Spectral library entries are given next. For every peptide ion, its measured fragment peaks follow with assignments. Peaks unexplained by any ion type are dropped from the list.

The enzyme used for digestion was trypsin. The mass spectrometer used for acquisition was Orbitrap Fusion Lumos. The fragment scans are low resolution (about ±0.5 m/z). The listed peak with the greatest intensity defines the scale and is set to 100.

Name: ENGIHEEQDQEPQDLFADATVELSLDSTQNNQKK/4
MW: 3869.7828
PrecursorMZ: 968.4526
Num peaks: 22
102.08 6 a1
110.09 19 imm. H
120.16 13 imm. F
147.20 8 y1
226.12 60 b2-H2O
244.12 25 b2
275.28 13 y2
301.13 9 b3
341.15 100 b6++
396.20 8 b4-H2O or b7-H2O++
517.24 21 y4
526.96 15 b9++
551.19 16 b5
631.41 24 y5
662.19 16 b6-H2O
680.18 13 b6
741.33 12 y6-H2O or y20+++
792.28 9 b7-NH3
860.42 13 y7
919.28 12 b8-H2O
1035.32 4 b9-NH3
1375.65 6 y12
Match confidence: confident, 98%